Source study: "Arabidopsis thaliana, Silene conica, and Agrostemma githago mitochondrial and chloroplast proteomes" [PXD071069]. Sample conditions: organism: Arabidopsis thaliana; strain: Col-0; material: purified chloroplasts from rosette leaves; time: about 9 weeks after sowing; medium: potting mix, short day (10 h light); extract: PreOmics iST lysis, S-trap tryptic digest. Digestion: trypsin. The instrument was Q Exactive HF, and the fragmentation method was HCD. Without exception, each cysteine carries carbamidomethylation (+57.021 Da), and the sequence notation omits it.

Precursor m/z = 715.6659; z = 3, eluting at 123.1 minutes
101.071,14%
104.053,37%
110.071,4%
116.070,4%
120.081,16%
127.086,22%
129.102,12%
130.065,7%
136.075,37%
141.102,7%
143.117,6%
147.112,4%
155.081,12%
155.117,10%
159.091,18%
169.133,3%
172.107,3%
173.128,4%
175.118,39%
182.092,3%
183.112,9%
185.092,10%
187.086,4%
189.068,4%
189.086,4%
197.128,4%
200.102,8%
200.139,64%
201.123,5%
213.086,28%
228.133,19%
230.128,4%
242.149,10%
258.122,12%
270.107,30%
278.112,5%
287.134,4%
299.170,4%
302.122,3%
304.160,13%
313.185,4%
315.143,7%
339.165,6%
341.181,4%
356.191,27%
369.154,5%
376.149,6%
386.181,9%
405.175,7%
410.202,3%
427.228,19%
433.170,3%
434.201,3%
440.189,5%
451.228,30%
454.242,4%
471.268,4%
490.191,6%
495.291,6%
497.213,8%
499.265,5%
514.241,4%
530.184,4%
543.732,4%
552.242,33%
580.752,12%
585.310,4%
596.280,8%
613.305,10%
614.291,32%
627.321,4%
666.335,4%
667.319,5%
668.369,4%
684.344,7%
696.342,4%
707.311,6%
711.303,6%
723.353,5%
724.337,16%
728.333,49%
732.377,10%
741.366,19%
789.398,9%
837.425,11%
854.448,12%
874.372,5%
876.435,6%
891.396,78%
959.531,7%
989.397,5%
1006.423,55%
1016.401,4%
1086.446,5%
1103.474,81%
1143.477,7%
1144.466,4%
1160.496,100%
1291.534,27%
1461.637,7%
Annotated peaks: y1 = 175.118, y2 = 304.160, y3 = 451.228, y4 = 614.291, y5 = 728.333, y6 = 891.396, y7 = 1006.423, y8 = 1103.474, y8++ = 552.242, y9 = 1160.496, y9++ = 580.752, y10 = 1291.534, y12 = 1461.637, b2 = 228.133, b3 = 356.191, b4 = 427.228, b5 = 613.305, b6 = 684.344, b7 = 741.366, b8 = 854.448, y2-NH3 = 287.134, y3-NH3 = 434.201, y5-NH3 = 711.303, y6-NH3 = 874.372, y7-NH3 = 989.397, y8-NH3 = 1086.446, y8-NH3++ = 543.732, y9-NH3 = 1143.477, b3-NH3 = 339.165, b4-NH3 = 410.202, b5-NH3 = 596.280, b6-H2O = 666.335, b6-NH3 = 667.319, b7-H2O = 723.353, b7-NH3 = 724.337, b8-NH3 = 837.425, a2 = 200.139, a5 = 585.310, internal GP-CO = 127.086, internal GP = 155.081, internal QA-CO = 172.107, internal PD-CO = 185.092, internal MG = 189.068, internal QA = 200.102, internal PD = 213.086, internal AW-CO = 230.128, internal LQ = 242.149, internal AW = 258.122, internal GPD = 270.107, internal YN = 278.112, internal LQA = 313.185, internal WAG = 315.143, internal PDY = 376.149, internal QAW = 386.181, internal GPDY = 433.170, internal PDYN = 490.191, internal LQAW = 499.265, Q immonium = 101.071, M immonium = 104.053, F immonium = 120.081, Y immonium = 136.075, W immonium = 159.091
Peptide: NLQAWAGLMGPDYNYFER, high
Modified residues: none
Error: -1.3 ppm
Explained intensity: 85%
Backbone bonds with an ion: 16 of 17
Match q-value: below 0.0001
Observed mass: 2143.976 Da
Residues whose order the peaks leave open: N1-L2